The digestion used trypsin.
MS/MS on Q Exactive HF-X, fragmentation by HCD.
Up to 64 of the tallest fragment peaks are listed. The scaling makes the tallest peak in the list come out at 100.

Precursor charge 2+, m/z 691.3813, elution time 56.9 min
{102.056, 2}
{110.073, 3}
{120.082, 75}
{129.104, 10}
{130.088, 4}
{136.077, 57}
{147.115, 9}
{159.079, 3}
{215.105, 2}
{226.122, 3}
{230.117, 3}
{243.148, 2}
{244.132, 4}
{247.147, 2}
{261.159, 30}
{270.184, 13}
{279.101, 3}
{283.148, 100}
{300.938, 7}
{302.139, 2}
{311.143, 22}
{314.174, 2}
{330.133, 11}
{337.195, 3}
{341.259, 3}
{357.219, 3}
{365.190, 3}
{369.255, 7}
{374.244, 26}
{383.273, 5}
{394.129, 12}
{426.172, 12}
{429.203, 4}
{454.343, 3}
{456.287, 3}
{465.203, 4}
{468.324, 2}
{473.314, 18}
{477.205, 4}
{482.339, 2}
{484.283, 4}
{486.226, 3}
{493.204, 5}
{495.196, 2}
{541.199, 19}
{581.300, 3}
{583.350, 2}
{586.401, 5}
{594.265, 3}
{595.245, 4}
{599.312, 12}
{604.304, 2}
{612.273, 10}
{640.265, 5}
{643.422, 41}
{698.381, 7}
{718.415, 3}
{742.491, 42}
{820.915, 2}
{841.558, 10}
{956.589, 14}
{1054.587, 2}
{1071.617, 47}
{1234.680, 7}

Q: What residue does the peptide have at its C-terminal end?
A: Residue: lysine (K).

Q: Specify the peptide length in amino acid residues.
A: 12 residues in total.

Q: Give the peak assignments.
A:
a2	283.148
imm. F	120.082
imm. Y	136.077
y10	1071.617
y7	742.491
y6	643.422
y2	261.159
y3	374.244
b2	311.143
b4	541.199
y4	473.314
y9	956.589
VGL internal	270.184
YDD internal	394.129
b3	426.172
DDV internal	330.133
a5	612.273
y1-H2O	129.104
y8	841.558
y1	147.115
VVGL internal	369.255
y11	1234.680
b5	640.265
y5	586.401
GLVI internal	383.273
y2-NH3	244.132
DDVV internal	429.203
y1-NH3	130.088
YD internal	279.101
y4-NH3	456.287
y3-NH3	357.219
y10-NH3	1054.587
DV internal	215.105
DVV internal	314.174
y2-H2O	243.148

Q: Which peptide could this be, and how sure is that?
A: FYDDVVGLVINK, probability 0.99